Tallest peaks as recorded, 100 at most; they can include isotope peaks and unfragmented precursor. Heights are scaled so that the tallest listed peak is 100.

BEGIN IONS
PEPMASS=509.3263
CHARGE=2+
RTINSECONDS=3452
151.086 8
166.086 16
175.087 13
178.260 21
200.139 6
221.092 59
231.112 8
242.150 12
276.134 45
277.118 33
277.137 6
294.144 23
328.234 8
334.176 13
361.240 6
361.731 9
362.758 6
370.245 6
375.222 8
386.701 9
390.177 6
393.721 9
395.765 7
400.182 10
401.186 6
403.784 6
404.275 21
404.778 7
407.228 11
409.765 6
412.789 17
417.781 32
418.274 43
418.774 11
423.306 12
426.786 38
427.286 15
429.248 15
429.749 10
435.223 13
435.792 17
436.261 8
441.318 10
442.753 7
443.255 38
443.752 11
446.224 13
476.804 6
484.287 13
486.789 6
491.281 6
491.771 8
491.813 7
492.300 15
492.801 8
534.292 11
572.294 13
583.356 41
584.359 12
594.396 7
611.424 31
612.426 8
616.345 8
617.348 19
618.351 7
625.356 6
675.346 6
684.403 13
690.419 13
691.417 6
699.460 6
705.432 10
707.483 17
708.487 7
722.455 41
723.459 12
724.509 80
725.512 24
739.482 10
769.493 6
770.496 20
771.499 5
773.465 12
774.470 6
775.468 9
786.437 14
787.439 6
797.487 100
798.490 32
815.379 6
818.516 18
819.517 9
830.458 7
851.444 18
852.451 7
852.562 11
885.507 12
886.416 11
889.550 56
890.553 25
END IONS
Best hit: KAKIGLIQF (99%)
Mods: none
Formula: C49H84N12O11
Precursor mass error: -0.2 ppm
Share of listed intensity explained: 40%
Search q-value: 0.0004
Taxon: Homo sapiens
Neutral mass: 1016.638 Da
Residues the ladder does not order: G5-L6
Annotation: 166.086 y_1 | 200.139 b_2 | 276.134 y_2-H2O | 277.118 y_2-NH3 | 277.137 y_2-H2O M+1 | 294.144 y_2 | 328.234 b_3 | 362.758 b_7^2 | 370.245 internal AKIG | 407.228 y_3 | 417.781 b_8-H2O^2 | 418.274 b_8-NH3^2 | 418.774 b_8-NH3^2 M+1 | 423.306 b_4-H2O | 426.786 b_8^2 | 427.286 b_8^2 M+1 | 441.318 b_4 | 594.396 b_6-NH3 | 611.424 b_6 | 612.426 b_6 M+1 | 690.419 y_6 | 691.417 y_6 M+1 | 707.483 b_7-NH3 | 708.487 b_7-NH3 M+1 | 724.509 b_7 | 725.512 b_7 M+1 | 818.516 y_7 | 819.517 y_7 M+1 | 852.562 b_8 | 889.550 y_8 | 890.553 y_8 M+1

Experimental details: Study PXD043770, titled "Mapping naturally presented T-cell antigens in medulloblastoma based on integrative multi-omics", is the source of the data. The analysed material came from Homo sapiens. Sample details: material: brain tumor tissue; clinical group: medulloblastoma; extract: HLA class I immunoprecipitation (W6/32). Protease: none. How were the spectra acquired? On Orbitrap Fusion Lumos, using CID.